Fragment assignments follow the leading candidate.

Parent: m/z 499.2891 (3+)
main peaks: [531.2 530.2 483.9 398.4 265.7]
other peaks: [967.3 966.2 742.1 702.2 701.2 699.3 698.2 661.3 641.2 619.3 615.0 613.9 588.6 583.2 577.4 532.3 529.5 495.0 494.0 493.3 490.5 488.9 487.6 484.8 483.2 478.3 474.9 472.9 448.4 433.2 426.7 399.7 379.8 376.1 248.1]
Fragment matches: 376.1 [y1] | 433.2 [y2] | 530.2 [y3] | 265.7 [y3++] | 698.2 [y5] | 398.4 [y6++] | 426.7 [y7++] | 701.2 [b5] | 399.7 [b6++] | 448.4 [b7++] | 966.2 [b8] | 483.9 [b8++] | 493.3 [precursor-H2O+++] | 531.2 [y3 iso1] | 702.2 [b5 iso1]
First choice: [TMT6plex]-EPTSGPPAPGK[TMT6plex]
Match confidence: almost certain
Elemental formula: C61[13C]8H112N14[15N]2O20; Theoretical neutral mass: 1494.8448 Da; Matched intensity: 72%; Bonds covered: 7 of 10; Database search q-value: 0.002; From protein: Centrosomal protein of 170 kDa protein B (Cep170b, Q80U49); Residues: 866-876; Protein's organism: Mus musculus; Neutral mass: 1494.845 Da; Residues whose order the peaks leave open: E1-S4

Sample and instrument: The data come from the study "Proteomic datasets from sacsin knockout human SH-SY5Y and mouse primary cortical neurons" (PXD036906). The analysed material came from Mus musculus. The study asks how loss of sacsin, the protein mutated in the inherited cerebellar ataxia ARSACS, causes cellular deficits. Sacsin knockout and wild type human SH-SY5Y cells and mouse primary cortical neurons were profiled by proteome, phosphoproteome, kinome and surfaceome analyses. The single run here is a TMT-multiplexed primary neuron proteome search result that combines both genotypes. The proteins underwent trypsin digestion. For these spectra the fragmentation method was CID. MS2 resolution: low (0.5 m/z tolerance).